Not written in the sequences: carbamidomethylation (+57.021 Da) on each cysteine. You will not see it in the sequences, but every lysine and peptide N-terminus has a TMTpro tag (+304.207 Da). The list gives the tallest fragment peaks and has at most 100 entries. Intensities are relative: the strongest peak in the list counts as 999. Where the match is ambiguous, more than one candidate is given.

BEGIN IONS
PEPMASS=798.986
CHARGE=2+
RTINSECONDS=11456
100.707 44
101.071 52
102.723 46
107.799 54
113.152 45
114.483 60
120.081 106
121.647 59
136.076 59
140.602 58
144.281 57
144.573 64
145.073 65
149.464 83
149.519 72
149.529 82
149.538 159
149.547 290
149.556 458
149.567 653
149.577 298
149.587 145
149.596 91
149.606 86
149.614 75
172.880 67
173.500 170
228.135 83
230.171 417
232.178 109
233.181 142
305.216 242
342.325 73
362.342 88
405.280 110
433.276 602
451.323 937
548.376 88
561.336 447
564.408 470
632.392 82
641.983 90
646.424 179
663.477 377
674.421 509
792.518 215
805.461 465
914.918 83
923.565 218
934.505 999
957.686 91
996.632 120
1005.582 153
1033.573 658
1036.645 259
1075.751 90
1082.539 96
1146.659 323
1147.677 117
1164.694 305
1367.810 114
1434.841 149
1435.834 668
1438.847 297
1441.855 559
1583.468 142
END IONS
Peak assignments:
* 451.323 = y1+ +K
* 564.408 = y2+ +L
* 663.477 = y3+ +V
* 792.518 = y4+ +E
* 923.565 = y5+ +M
* 1036.645 = y6+ +L
* 433.276 = b1+ +Q
* 561.336 = b2+ +Q
* 674.421 = b3+ +L
* 805.461 = b4+ +M
* 934.505 = b5+ +E
* 1033.573 = b6+ +V
* 1146.659 = b7+ +L
* 1147.677 = y7-NH3+
* 405.280 = a1+
* 646.424 = a3+
* 1005.582 = a6+
* 101.071 = Imm-Q
* 305.216 = tag ion
Proposed peptide: QQLMEVLK (0.99)
Calculated mass: 1595.9566 Da
Taxon: Mus musculus
Observed mass: 1595.957 Da

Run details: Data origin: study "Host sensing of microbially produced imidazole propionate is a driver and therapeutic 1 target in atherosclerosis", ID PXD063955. Sample from Mus musculus. Digestion of the proteins employed trypsin. The instrument was Orbitrap Fusion, and the fragmentation method was HCD.